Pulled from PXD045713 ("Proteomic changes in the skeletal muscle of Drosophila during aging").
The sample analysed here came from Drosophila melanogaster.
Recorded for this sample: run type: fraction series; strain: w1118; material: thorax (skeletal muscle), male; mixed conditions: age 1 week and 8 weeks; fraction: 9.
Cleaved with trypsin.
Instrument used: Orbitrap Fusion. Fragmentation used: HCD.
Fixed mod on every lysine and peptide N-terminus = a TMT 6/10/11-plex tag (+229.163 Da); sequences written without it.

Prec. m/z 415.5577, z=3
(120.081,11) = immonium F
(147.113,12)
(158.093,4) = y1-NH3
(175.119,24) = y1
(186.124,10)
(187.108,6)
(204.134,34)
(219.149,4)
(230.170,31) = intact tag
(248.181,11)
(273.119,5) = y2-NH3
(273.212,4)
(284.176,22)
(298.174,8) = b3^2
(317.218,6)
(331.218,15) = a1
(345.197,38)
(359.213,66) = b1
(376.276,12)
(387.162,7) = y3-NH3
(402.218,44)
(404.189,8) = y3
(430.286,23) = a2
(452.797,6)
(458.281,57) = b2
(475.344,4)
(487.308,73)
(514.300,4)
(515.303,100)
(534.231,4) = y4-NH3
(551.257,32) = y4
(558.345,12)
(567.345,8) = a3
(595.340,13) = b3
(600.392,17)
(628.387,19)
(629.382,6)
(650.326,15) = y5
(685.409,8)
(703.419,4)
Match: EVHVFNDR
Match confidence: very strong, 99%
Other possibilities: none close
Mods: only the fixed ones
Chemical formula: C52[13C]4H86N15[15N]O16
Precursor error: +0.0 ppm
Matched intensity: 42%
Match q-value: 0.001
From protein: HMG-coA reductase degradation 3, isoform A (Hrd3, Q9V415)
Location: 561-568
Protein's organism: Drosophila melanogaster
Measured neutral mass: 1243.651 Da
Residues whose order the peaks leave open: N6-D7